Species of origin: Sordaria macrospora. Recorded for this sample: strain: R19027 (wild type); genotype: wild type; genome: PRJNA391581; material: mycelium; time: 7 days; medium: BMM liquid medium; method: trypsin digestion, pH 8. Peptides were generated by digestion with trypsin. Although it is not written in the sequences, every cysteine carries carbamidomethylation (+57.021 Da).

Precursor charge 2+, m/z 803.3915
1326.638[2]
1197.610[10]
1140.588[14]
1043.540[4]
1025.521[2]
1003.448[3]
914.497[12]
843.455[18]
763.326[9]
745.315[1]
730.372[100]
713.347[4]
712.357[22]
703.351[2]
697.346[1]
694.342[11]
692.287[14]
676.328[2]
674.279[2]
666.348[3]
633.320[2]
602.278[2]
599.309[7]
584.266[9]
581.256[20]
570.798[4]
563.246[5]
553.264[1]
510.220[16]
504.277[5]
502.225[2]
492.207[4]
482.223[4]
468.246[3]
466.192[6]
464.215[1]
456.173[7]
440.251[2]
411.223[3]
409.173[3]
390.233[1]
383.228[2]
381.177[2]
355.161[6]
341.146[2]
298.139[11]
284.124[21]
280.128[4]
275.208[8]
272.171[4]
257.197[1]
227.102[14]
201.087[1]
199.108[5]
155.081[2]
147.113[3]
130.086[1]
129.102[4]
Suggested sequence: (-17.03)-QAPEGPEAIPENDKK
Chance of being right: 99%
Mods: cyclisation to pyroglutamate on the N-terminus; Theoretical neutral mass: 1604.7682 Da; Error: +0.1 ppm; Explained intensity: 89%; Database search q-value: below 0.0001; Measured neutral mass: 1604.768 Da
Marked peaks: 147.11 y1, 275.21 y2, 390.23 y3, 504.28 y4, 633.32 y5, 730.37 y6, 843.46 y7, 914.50 y8, 1043.54 y9, 1140.59 y10, 570.80 y10(2+), 1197.61 y11, 599.31 y11(2+), 712.36 y13(2+), 280.13 b3, 409.17 b4, 466.19 b5, 563.25 b6, 692.29 b7, 763.33 b8, 129.10 y1-H2O, 130.09 y1-NH3, 257.20 y2-H2O, 713.35 y6-NH3, 1025.52 y9-H2O, 703.35 y13-H2O(2+), 674.28 b7-H2O, 745.32 b8-H2O, 155.08 a2, 381.18 a4, 199.11 int PE-CO, 201.09 int EA, 227.10 int PE, 284.12 int PEG, 298.14 int APE, 341.15 int PEN, 355.16 int APEG, 411.22 int PEAI, 456.17 int PEND, 510.22 int PEGPE, 581.26 int PEGPEA, 584.27 int PENDK